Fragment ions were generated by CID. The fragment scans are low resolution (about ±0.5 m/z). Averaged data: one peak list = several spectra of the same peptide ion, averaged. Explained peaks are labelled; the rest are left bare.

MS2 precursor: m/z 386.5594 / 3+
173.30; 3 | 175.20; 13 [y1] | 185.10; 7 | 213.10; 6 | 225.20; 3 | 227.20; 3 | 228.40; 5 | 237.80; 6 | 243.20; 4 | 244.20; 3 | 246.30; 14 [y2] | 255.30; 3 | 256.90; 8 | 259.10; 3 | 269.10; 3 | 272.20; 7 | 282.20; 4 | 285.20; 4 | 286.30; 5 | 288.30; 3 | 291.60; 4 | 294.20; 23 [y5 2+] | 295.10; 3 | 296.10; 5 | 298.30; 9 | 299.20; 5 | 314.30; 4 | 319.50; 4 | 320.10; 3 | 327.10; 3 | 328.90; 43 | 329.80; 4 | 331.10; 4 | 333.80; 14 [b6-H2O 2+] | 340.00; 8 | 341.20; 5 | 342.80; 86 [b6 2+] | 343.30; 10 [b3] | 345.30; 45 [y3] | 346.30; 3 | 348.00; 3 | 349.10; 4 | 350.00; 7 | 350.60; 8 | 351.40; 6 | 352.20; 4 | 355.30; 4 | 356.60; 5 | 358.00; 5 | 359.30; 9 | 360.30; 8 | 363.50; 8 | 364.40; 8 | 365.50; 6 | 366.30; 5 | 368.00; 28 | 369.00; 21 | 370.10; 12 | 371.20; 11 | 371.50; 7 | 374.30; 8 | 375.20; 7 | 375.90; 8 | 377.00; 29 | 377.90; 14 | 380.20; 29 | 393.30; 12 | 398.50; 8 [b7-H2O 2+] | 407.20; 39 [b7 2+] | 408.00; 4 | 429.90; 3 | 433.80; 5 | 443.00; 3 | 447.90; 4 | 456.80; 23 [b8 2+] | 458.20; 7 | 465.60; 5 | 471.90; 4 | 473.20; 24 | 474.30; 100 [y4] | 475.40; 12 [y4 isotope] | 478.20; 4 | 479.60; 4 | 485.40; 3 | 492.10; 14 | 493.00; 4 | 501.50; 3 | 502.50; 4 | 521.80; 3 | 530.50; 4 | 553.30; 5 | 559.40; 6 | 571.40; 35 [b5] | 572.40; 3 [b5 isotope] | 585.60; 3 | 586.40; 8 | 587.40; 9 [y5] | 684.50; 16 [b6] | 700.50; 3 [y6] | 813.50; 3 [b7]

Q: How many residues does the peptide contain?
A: Its length is 10 residues.

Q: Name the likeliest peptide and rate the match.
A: SRVDILEVAR
Assignment confidence: 0.99
Close rivals: none close

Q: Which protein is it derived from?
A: Pumilio domain-containing protein C56F2.08c (SPBC56F2.08c, O60059), residues 114 to 123.

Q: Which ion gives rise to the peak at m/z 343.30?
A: m/z 343.30 is b3: the first 3 residues (SRV), charge 1+.

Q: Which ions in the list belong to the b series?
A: b3, b5, b6, b7 and b8.